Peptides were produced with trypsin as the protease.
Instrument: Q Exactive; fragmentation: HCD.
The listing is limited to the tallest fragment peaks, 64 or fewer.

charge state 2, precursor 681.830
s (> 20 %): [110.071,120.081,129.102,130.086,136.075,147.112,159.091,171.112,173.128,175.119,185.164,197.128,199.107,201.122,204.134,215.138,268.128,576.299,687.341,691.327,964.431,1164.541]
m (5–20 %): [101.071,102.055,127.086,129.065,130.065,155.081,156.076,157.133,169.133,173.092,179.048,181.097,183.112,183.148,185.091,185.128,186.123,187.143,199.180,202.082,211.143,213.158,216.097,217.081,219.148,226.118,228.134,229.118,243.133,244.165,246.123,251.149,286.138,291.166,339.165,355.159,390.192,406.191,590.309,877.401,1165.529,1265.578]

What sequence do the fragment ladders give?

Precursor record: m/z 681.830 | charge 2+ | neutral mass 1361.645 Da.

The y series is read from the C-terminus and starts from water plus a proton (19.018):
y1 147.112: +128.094 = K
y2 204.134: +57.022 = G
y3 291.166: +87.032 = S
y4 406.191: +115.025 = D
y6 576.299: +170.108 = possibly A + V, or G + L/I
y7 691.327: +115.028 = D
y8 877.401: +186.074 = W
y9 964.431: +87.030 = S
y11 1164.541: +200.110 = possibly L/I + S, or T + V
End of the y ladder to MH+: 198.11 = possibly P + T

The b ions, taken from the N-terminus, build up from a proton (1.007):
b2 199.107: +198.100 = possibly P + T
b3 286.138: +87.031 = S

Across the two ladders, b 286.138 to the complement of y 964.431: 113.09 = L/I

Combined: [gap 198.100]SLSWD[gap 170.108]DSGK. These steps give only the mass of each gap. Read L as L or I.

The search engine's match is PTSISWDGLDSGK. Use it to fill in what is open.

PT weighs 198.100, for the gap of 198.100.
GL weighs 170.106, for the gap of 170.108.
Total: 1361.646 Da calculated, 1361.645 Da from the precursor.

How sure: 0.99
Labelled peaks:
m/z 129.102: y1-H2O
m/z 130.086: y1-NH3
m/z 147.112: y1
m/z 159.091: W immonium
m/z 171.112: a2
m/z 181.097: b2-H2O
m/z 186.123: y2-H2O
m/z 199.107: b2
m/z 204.134: y2
m/z 268.128: b3-H2O
m/z 286.138: b3
m/z 291.166: y3
m/z 406.191: y4
m/z 576.299: y6
m/z 691.327: y7
m/z 877.401: y8
m/z 964.431: y9
m/z 1164.541: y11